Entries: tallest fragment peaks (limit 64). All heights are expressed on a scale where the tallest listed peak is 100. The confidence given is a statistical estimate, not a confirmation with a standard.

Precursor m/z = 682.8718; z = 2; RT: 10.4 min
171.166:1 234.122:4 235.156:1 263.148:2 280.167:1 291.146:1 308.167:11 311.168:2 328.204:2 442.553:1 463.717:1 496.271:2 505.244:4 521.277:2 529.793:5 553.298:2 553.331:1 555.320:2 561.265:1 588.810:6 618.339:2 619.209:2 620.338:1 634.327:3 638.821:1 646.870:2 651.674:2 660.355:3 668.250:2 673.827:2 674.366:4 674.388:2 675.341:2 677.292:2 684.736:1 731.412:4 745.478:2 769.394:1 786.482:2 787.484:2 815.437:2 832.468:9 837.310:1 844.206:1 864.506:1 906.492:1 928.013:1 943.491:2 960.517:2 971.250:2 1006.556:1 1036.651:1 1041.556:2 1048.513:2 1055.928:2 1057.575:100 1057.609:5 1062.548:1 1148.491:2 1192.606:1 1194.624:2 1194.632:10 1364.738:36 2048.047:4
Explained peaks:
b2 308.167
y4 505.244
int(PQTII) 553.331
y10-H2O^2+ 588.810
y5 618.339
b5 634.327
p-NH3^2+ 674.366
y6 731.412
y7-NH3 815.437
y7 832.468
y8-NH3 943.491
y8 960.517
y9 1057.575
y10 1194.632
p 1364.738
Candidate: [Carbamidomethyl]-IHPQTIISGWR
Assignment confidence: high
PTMs: carbamidomethylation on the N-terminus; Formula: C62H97N19O16; Theoretical neutral mass: 1363.7361 Da; Explained intensity: 68%; Backbone bonds with an ion: 7 of 10; Protein match: T-complex protein 1 subunit beta (Cct2, P80314); Protein positions: 121-131; Protein's organism: Mus musculus; Neutral mass: 1363.729 Da

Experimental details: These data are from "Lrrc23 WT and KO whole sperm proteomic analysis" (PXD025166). Taxon: Mus musculus. Experimental condition: material: sperm; genotype: wild type; extract: urea lysate, trypsin digest. The digesting enzyme was trypsin. The spectra were recorded on timsTOF Pro.